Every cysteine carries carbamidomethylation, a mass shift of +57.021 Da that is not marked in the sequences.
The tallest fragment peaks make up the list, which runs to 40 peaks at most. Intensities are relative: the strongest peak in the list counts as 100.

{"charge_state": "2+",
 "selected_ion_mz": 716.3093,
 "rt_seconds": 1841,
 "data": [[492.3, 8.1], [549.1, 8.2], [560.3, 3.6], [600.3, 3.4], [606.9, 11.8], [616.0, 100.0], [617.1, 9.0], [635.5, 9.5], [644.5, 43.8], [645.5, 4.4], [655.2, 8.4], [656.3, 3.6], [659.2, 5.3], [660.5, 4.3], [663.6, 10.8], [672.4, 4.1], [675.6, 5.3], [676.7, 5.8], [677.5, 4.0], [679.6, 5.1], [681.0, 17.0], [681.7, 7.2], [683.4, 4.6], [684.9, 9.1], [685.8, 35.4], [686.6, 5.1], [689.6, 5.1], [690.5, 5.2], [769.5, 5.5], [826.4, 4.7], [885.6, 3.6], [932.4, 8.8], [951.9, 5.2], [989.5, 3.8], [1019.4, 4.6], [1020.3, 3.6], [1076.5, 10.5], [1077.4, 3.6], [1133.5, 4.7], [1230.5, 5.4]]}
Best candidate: no confident match

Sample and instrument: Source species: Drosophila melanogaster. The study identifies in vivo interaction partners of the toxic C9orf72 arginine-rich dipeptide repeat proteins (polyGR, polyPR) in adult Drosophila neurons. Tagged dipeptide proteins were expressed in adult neurons and purified by tandem affinity purification for LC-MS/MS, with polyGA as negative control and three independent replicates. Tandem affinity purification (protein G/streptavidin GSTAP tag, TEV cleavage) of dipeptide proteins from fly heads; trypsin digestion; C8 tip cleanup; nanoLC C18 90 min gradient; LTQ Orbitrap Velos top-15 DDA with CID; Mascot search. Sample conditions: material: brain (adult neurons); genotype: elavGS-driven polyPR (90-100 repeats) with GSTAP tag; treatment: bait: polyPR; extract: tandem affinity purification (GSTAP). Digestion enzyme: trypsin. Spectra from LTQ Orbitrap Velos, fragmentation method CID. MS2 resolution: low (0.5 m/z tolerance).